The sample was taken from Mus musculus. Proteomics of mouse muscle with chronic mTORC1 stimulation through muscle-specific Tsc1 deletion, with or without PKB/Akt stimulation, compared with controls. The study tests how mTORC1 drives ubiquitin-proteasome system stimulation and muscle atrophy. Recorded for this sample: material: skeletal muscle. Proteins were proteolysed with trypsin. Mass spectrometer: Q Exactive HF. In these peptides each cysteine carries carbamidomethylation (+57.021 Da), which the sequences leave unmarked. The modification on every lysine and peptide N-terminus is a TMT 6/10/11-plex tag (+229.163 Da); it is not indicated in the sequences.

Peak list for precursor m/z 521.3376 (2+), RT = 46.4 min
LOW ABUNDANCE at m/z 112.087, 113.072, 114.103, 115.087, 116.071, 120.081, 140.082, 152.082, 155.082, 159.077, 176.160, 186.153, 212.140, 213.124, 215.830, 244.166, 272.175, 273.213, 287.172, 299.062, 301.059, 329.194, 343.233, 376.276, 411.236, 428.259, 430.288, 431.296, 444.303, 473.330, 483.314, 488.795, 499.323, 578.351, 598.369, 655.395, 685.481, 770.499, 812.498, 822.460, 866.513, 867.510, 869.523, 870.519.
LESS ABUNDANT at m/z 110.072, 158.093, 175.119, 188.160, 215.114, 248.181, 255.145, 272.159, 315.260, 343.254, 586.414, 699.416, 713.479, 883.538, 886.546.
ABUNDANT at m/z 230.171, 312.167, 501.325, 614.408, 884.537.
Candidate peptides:
  ITGLVGPR: 0.99
Elemental formula: C44[13C]4H85N12[15N]O12
Error: +5.9 ppm
Matched intensity: 64%
Bonds covered: 7 of 7
Source protein: Leukemia inhibitory factor receptor (Lifr, P42703)
Species: Mus musculus
Order taken from the database: none
Fragment ions: whole tag = 230.17, b4 = 614.41, b3 = 501.33, y3-NH3 = 312.17, y2-NH3 = 255.15, a4 = 586.41, y1 = 175.12, y7 = 699.42, b1 = 343.25, a1 = 315.26, b5 = 713.48, internal TGL = 272.16, y1-NH3 = 158.09, imm(R-NH3) = 112.09, b2 = 444.30, y3 = 329.19, internal GP = 155.08, y6 = 598.37, y4-NH3 = 411.24, b6 = 770.50, a5 = 685.48, a3 = 473.33, y2 = 272.18, y4 = 428.26, internal TG = 159.08, b3-H2O = 483.31